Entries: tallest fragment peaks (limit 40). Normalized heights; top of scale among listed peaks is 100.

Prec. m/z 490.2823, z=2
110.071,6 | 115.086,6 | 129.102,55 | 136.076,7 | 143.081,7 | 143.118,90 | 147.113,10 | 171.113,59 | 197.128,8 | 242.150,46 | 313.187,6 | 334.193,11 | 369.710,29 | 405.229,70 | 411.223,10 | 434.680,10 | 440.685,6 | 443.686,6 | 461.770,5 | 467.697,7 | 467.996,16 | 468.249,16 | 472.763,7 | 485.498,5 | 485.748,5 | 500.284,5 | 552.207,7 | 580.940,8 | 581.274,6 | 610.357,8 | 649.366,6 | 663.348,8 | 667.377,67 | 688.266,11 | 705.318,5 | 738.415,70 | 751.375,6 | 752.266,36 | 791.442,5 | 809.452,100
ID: GLAAGAKTYK, 99%
Modified residues: none; Explained intensity: 78%; Protein: Carbamoyl-phosphate synthase [ammonia], mitochondrial (CPS1, P31327); Location: 301-310; Observed mass: 978.550 Da
Annotated peaks: {"int(AA-CO)": 115.086, "y(1)-H2O": 129.102, "imm(Y)": 136.076, "int(AA)": 143.081, "a(2)": 143.118, "y(1)": 147.113, "b(2)": 171.113, "b(3)": 242.150, "b(4)": 313.187, "y(6)^2": 334.193, "y(7)^2": 369.710, "y(8)^2": 405.229, "y(3)": 411.223, "y(9)^2": 461.770, "y(5)": 610.357, "y(6)-H2O": 649.366, "y(6)": 667.377, "y(7)": 738.415, "y(8)-H2O": 791.442, "y(8)": 809.452}

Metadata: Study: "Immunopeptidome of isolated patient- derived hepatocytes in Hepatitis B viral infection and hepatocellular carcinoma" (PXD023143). Source organism: Homo sapiens. Experimental condition: extract: HLA-I bound peptides (immunoprecipitation). The workflow contained no protease digestion step. Note that the data were acquired on Orbitrap Fusion Lumos with HCD fragmentation.